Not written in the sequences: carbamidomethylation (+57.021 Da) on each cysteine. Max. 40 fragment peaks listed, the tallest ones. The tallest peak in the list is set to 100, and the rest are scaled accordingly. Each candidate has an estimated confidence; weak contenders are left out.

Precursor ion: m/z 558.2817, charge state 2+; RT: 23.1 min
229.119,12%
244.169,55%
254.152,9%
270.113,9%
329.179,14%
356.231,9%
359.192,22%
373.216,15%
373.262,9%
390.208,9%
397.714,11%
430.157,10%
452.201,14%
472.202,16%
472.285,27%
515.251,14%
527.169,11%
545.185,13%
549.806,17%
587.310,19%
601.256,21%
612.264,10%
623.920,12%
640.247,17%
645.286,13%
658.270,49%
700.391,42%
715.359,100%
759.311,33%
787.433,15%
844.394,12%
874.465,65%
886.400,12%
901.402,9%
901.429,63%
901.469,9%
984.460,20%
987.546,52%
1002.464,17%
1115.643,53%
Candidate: ITGEGADLDPK 99%
Formula: C47H78N12O19 | Share of listed intensity explained: 37% | Cleavages seen: 8 of 10 | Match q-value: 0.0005 | Neutral mass: 1114.549 Da
Explained peaks: y2 = 244.169, y3 = 359.192, y4 = 472.285, y5 = 587.310, y7 = 715.359, y8 = 844.394, y9 = 901.429, y10 = 1002.464, y10-H2O = 984.460, b3-H2O = 254.152

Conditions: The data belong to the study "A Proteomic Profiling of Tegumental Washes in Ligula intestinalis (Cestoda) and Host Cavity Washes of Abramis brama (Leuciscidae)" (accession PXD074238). Recorded for this sample: extract: PBS wash with protease inhibitors. Proteolysis: trypsin. Which instrument? timsTOF Pro.